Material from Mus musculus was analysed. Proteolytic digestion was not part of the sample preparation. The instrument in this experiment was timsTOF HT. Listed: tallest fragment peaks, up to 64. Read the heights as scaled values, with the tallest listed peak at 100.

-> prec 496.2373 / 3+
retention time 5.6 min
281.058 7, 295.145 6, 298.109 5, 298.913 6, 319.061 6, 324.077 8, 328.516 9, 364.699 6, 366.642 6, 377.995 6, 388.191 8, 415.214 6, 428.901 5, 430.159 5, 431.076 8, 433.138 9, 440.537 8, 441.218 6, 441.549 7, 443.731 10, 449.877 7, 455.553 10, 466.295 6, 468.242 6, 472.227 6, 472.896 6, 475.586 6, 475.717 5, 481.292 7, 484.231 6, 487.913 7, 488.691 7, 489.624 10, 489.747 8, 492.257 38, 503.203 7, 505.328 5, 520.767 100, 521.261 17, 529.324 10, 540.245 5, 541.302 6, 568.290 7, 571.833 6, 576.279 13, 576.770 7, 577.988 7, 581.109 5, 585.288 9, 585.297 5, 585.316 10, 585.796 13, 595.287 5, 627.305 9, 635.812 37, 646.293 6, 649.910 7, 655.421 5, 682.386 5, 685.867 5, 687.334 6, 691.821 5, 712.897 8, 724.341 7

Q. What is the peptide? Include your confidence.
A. ESTEGPGTGQDRPR (near certain, 99%)

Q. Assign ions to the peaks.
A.
y6++ 364.699
y7++ 415.214
y8++ 443.731
y9++ 492.257
y10++ 520.767
y11-H2O++ 576.279
y11-NH3++ 576.770
y11++ 585.288
y12-NH3++ 627.305
y12++ 635.812

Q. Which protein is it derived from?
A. Sterol 26-hydroxylase, mitochondrial (Cyp27a1, Q9DBG1), residues 42 to 55.

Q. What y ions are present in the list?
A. y6, y7, y8, y9, y10, y11 and y12.